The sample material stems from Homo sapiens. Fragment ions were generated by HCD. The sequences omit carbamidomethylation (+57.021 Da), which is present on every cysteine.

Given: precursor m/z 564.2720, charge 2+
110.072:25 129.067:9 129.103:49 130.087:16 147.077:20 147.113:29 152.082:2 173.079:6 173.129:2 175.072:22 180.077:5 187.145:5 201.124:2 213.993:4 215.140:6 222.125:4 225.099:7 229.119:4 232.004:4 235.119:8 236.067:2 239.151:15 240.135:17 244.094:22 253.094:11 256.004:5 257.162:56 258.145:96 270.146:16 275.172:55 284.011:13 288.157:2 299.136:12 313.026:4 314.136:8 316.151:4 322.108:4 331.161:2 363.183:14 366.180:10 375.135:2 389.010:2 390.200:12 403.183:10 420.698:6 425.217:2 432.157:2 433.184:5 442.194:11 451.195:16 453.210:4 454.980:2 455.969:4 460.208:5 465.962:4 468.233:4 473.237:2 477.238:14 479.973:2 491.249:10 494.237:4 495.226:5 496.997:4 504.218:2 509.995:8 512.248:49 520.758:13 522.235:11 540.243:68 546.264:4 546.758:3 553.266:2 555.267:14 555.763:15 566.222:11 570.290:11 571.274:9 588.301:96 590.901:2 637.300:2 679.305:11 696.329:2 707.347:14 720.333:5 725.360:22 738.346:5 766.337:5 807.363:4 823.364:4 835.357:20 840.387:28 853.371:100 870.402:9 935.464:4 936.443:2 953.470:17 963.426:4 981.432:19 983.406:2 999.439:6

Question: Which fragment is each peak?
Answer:
* 147.113 = y1 +K
* 275.172 = y2 +Q
* 390.200 = y3 +D
* 491.249 = y4 +T
* 588.301 = y5 +P
* 725.360 = y6 +H
* 363.183 = y6^2
* 840.387 = y7 +D
* 420.698 = y7^2
* 953.470 = y8 +L
* 477.238 = y8^2
* 520.758 = y9^2 +S
* 175.072 = b2 +SS
* 288.157 = b3 +L
* 403.183 = b4 +D
* 540.243 = b5 +H
* 637.300 = b6 +P
* 738.346 = b7 +T
* 853.371 = b8 +D
* 981.432 = b9 +Q
* 129.103 = y1-18
* 130.087 = y1-17
* 257.162 = y2-18
* 258.145 = y2-17
* 473.237 = y4-18
* 570.290 = y5-18
* 571.274 = y5-17
* 707.347 = y6-18
* 823.364 = y7-17
* 935.464 = y8-18
* 936.443 = y8-17
* 468.233 = y8-18^2
* 270.146 = b3-18
* 522.235 = b5-18
* 720.333 = b7-18
* 835.357 = b8-18
* 963.426 = b9-18
* 147.077 = a2
* 512.248 = a5
* 555.267 = precursor-18^2
* 555.763 = precursor-17^2
* 173.129 = SL-28 internal
* 201.124 = SL internal
* 225.099 = DH-28 internal
* 229.119 = LD internal
* 235.119 = HP internal
* 244.094 = DQ internal
* 253.094 = DH internal
* 314.136 = PTD internal
* 316.151 = SLD internal
* 366.180 = LDH internal
* 442.194 = PTDQ internal
* 451.195 = DHPT internal
* 453.210 = SLDH internal
* 110.072 = imm. H

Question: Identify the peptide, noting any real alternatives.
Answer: SSLDHPTDQK, high, 99%